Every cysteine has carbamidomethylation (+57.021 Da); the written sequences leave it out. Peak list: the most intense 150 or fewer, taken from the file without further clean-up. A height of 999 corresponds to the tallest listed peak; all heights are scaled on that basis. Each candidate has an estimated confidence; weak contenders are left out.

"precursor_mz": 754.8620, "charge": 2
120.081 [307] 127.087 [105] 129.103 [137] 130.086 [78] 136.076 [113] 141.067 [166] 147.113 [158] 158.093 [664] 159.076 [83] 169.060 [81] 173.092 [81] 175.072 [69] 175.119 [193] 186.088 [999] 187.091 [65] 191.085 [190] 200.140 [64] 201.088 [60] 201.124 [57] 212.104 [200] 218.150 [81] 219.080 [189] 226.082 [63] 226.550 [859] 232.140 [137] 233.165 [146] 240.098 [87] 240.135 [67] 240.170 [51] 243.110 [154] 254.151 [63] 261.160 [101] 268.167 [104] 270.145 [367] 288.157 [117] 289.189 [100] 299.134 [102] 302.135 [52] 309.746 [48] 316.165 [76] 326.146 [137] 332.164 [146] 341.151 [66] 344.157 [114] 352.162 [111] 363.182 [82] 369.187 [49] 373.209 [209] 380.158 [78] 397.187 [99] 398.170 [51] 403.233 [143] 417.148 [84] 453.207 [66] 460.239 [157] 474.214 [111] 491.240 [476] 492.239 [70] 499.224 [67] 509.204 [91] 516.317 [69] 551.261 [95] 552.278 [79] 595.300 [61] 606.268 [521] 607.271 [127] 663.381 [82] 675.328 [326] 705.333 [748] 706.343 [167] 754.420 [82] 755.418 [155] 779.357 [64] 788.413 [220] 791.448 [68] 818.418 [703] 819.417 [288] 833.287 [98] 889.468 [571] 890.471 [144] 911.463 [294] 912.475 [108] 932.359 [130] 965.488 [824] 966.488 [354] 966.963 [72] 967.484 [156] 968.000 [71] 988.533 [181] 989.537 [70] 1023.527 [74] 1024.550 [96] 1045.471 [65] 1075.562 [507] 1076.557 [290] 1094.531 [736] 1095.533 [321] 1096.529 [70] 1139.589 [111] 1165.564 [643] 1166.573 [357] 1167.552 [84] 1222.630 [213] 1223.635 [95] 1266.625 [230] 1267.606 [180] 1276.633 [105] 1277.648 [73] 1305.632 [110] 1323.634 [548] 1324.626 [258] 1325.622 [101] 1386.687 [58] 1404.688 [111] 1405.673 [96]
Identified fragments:
* 175.119 = y1 +R
* 232.140 = y2 +G
* 363.182 = y3 +M
* 491.240 = y4 +Q
* 606.268 = y5 +D
* 705.333 = y6 +V
* 818.418 = y7 +L
* 965.488 = y8 +F
* 1094.531 = y9 +E
* 1165.564 = y10 +A
* 1266.625 = y11 +T
* 1323.634 = y12 +G
* 186.088 = b2 +NA
* 243.110 = b3 +G
* 344.157 = b4 +T
* 474.214 = y4-NH3
* 1305.632 = y12-H2O
* 169.060 = b2-NH3
* 226.082 = b3-NH3
* 326.146 = b4-H2O
* 397.187 = b5-H2O
* 398.170 = b5-NH3
* 158.093 = a2
* 141.067 = GT-H2O internal
* 159.076 = GT internal
* 173.092 = TA internal
* 201.088 = AE internal
* 233.165 = FL-CO internal
* 261.160 = FL internal
* 302.135 = TAE internal
* 120.081 = imm(F)
* 187.091 = b2 isotope
* 492.239 = y4 isotope
* 607.271 = y5 isotope
* 819.417 = y7 isotope
* 966.488 = y8 isotope
* 967.484 = y8 2nd isotope
* 1095.533 = y9 isotope
* 1096.529 = y9 2nd isotope
* 1166.573 = y10 isotope
* 1324.626 = y12 isotope
* 1325.622 = y12 2nd isotope
What it could be:
  NAGTAEFLVDQMGR - 99%
PTMs: none
Molecular formula: C63H101N19O22S
Calculated mass: 1507.7089 Da
Precursor error: +0.3 ppm
Matched intensity: 53%
Bonds covered: 12 of 13
Precursor neutral mass: 1507.709 Da
Likely interfering peptide: M(+15.99)AIASLEQQHDLPYVVYDR, 3+, precursor 755.37. Ions: b2 219.080, b3 332.164, y3 453.207, y4 552.278, y7 911.463, y8 1024.550, y10 1276.633, y11 1404.688

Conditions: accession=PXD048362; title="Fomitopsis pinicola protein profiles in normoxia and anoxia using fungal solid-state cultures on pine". The specimen is from Fomitopsis pinicola. Shotgun proteomics compared the brown-rot fungus Fomitopsis pinicola grown in solid-state culture on pine wood under normoxia (air) and anoxia (nitrogen). The aim was to characterise the molecular changes, including wood-degrading enzymes, induced by each atmosphere. Protease for the digest: trypsin. The instrument was Orbitrap Exploris 480.